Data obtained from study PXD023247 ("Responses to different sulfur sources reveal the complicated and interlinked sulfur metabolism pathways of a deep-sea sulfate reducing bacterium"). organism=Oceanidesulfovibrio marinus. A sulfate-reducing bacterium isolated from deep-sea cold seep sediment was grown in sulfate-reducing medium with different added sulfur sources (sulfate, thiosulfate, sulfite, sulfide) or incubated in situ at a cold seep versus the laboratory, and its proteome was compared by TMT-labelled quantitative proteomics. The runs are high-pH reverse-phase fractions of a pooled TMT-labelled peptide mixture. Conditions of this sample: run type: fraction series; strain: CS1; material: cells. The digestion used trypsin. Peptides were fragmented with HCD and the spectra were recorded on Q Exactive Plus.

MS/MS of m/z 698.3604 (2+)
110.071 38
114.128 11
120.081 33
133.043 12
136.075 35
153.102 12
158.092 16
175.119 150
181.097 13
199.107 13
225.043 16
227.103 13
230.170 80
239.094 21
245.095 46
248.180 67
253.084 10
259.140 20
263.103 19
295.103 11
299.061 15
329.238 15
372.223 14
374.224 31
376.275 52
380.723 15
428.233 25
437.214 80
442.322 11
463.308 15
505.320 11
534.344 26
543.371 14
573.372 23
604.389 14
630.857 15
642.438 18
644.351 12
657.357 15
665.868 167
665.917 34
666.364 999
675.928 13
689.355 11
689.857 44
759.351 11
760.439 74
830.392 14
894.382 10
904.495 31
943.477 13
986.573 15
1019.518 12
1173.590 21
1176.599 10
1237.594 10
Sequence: (tmt)-M(ox)DAMEAILTR, highly likely, 90%
Elemental formula: C55[13C]4H103N14[15N]O19S2
Theoretical neutral mass: 1394.7101 Da
Mass error: -2.7 ppm
Share of listed intensity explained: 56%
Cleavages seen: 5 of 9
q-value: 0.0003
Source protein: Nitroreductase family protein (DQK91_06395, A0A6P1ZII7)
Residues: 1-10
Species: Oceanidesulfovibrio marinus
Peak assignments:
- 158.092: y1-17
- 175.119: y1
- 230.170: cleaved tag
- 259.140: y2-17
- 372.223: y3-17
- 428.233: b2-64
- 573.372: y5
- 666.364: precursor-64^2+
- 689.355: precursor-18^2+
- 759.351: b5-64
- 830.392: b6-64
- 894.382: b6
- 904.495: y8
- 943.477: b7-64
- 1019.518: y9